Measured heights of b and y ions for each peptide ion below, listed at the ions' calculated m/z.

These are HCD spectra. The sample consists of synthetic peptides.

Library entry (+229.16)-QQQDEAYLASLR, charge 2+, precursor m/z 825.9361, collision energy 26
x=175.119 y=0.667 y1
x=358.229 y=0.667 b1
x=729.373 y=1.000 b4
x=922.499 y=0.667 y8
x=929.453 y=0.333 b6
x=1092.516 y=0.333 b7
x=1293.643 y=0.333 y11

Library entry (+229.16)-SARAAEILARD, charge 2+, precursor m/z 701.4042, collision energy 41
x=290.146 y=0.190 y2
x=317.202 y=0.302 b1
x=361.183 y=0.127 y3
x=388.239 y=0.111 b2
x=408.232 y=1.000 b6++
x=464.774 y=0.524 b7++
x=474.267 y=0.127 y4
x=521.316 y=0.587 b8++
x=543.307 y=0.079 y10++
x=544.340 y=0.206 b3
x=556.835 y=0.381 b9++
x=587.351 y=0.508 y5
x=634.885 y=0.556 b10++
x=686.415 y=0.127 b5
x=815.457 y=0.952 b6
x=858.468 y=0.444 y8
x=928.541 y=0.492 b7
x=1041.625 y=0.302 b8
x=1112.662 y=0.508 b9

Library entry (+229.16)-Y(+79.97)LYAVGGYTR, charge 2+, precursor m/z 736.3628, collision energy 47
x=175.119 y=1.000 y1
x=276.167 y=0.170 y2
x=439.230 y=0.070 y3
x=473.200 y=0.980 b1
x=496.251 y=0.100 y4
x=553.273 y=0.220 y5
x=586.284 y=0.540 b2
x=652.341 y=0.110 y6
x=723.378 y=0.120 y7
x=749.347 y=0.610 b3
x=820.384 y=0.380 b4
x=886.442 y=0.090 y8
x=919.453 y=0.050 b5
x=976.474 y=0.060 b6
x=999.526 y=0.050 y9
x=1033.496 y=0.030 b7

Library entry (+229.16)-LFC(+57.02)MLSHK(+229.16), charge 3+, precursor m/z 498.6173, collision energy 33
x=257.171 y=0.800 y2++
x=300.687 y=0.540 y3++
x=343.254 y=0.100 b1
x=357.229 y=0.100 y4++
x=376.276 y=0.890 y1
x=422.749 y=0.030 y5++
x=490.323 y=0.290 b2
x=502.765 y=0.020 y6++
x=513.335 y=0.710 y2
x=559.788 y=0.060 b7++
x=576.299 y=0.050 y7++
x=600.367 y=1.000 y3
x=650.353 y=0.790 b3
x=713.451 y=0.170 y4
x=781.394 y=0.730 b4
x=844.491 y=0.020 y5
x=894.478 y=0.220 b5
x=981.510 y=0.200 b6